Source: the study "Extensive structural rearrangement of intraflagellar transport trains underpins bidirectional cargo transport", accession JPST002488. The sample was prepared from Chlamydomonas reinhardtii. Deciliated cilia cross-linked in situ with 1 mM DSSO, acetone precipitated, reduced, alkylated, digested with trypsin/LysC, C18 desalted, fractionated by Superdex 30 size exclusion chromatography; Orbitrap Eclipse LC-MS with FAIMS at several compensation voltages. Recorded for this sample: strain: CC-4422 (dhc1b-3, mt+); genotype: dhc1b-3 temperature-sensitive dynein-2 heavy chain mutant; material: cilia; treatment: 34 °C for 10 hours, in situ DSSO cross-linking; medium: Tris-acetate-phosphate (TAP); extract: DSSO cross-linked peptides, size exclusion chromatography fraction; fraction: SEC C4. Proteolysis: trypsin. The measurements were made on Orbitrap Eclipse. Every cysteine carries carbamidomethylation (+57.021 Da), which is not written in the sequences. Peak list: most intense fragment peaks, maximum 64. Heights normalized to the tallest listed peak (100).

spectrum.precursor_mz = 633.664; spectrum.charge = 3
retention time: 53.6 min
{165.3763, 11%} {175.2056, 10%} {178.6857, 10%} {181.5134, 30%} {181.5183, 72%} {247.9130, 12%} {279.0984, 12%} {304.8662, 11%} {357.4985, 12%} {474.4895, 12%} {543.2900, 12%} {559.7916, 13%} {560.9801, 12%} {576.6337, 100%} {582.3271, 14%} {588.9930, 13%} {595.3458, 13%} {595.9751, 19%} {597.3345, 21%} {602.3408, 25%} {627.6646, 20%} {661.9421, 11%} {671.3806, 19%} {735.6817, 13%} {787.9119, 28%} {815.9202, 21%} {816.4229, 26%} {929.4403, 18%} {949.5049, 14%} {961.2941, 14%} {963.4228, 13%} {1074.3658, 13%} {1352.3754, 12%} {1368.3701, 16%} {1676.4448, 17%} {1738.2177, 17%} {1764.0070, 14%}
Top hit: KPDMLATGDPTGIQIWR
Confidence: 60%
Measured neutral mass: 1897.970 Da
Peak annotations:
543.2900,y9++
602.3408,y4
627.6646,p-H2O+++
929.4403,b9